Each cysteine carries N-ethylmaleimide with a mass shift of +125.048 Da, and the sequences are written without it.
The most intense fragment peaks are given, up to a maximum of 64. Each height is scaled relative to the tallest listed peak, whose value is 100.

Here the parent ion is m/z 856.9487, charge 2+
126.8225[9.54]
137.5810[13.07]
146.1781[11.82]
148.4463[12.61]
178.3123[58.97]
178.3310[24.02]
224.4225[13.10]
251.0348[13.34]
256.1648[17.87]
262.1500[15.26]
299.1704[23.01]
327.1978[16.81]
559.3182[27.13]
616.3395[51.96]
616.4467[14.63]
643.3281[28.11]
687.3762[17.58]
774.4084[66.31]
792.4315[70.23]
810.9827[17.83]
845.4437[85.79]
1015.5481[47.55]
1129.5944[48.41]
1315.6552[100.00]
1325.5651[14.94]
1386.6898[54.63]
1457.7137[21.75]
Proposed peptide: VGVAAGENGLASAGPTVSR
Posterior probability: 0.99
Theoretical neutral mass: 1711.8853 Da | Error: -1.4 ppm | Bond coverage: 11 of 18 | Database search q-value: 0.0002 | Observed mass: 1711.883 Da | Order taken from the database: V1-V3, G6-E7, G9-L10, P15-V17, S18-R19
Labelled peaks: 256.1648: b3+, 262.1500: y2+, 299.1704: int. GVAA, 327.1978: b4+, 559.3182: y5+, 616.3395: y6+, 687.3762: y7+, 774.4084: y8+, 845.4437: y9+, 1015.5481: y11+, 1129.5944: y12+, 1315.6552: y14+, 1386.6898: y15+

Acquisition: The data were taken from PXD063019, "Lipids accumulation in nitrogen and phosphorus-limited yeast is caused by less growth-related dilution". Species listed for the study: Yarrowia lipolytica and Rhodotorula toruloides. Experimental condition: strain: IFO0880; material: cells; method: label-free data-dependent acquisition, Orbitrap Fusion Lumos. Digestion: trypsin. Method used for fragmentation: HCD.